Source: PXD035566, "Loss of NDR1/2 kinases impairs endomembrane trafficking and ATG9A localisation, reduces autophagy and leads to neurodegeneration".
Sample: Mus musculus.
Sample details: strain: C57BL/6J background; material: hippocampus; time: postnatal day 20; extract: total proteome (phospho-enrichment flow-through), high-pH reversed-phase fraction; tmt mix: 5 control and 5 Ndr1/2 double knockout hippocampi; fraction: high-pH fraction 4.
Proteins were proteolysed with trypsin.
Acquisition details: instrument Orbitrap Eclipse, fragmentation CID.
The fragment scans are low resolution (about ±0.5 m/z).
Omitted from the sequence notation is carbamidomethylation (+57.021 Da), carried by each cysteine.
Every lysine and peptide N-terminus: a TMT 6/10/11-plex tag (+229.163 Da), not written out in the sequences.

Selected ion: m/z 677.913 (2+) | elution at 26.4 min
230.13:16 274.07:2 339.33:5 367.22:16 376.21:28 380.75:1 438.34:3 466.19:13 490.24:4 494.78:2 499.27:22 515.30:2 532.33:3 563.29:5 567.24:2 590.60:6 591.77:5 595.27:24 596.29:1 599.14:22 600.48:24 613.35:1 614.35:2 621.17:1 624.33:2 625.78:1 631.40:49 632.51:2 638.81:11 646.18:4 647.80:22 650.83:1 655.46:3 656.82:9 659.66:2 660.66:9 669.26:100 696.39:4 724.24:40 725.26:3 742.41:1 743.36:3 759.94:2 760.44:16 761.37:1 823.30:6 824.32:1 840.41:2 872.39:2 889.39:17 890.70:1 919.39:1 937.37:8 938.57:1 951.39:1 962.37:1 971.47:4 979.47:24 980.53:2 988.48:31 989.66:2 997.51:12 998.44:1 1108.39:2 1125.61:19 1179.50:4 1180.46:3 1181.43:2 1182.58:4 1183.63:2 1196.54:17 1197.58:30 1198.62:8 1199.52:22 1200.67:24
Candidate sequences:
1) HVEEVRK [99%]
Modified residues: only the fixed ones
Elemental formula: C54[13C]8H105N15[15N]2O16
Ions assigned:
- 367.22: b1
- 376.21: y1
- 438.34: a2
- 466.19: b2
- 490.24: b6(2+)
- 494.78: y6(2+)
- 532.33: y2
- 595.27: b3
- 596.29: b3 iso1
- 631.40: y3
- 632.51: y3 iso1
- 669.26: parent-H2O(2+)
- 696.39: a4
- 724.24: b4
- 725.26: b4 iso1
- 743.36: y4-NH3
- 760.44: y4
- 761.37: y4 iso1
- 823.30: b5
- 824.32: b5 iso1
- 872.39: y5-NH3
- 889.39: y5
- 971.47: y6-NH3
- 979.47: b6
- 980.53: b6 iso1
- 988.48: y6
- 989.66: y6 iso1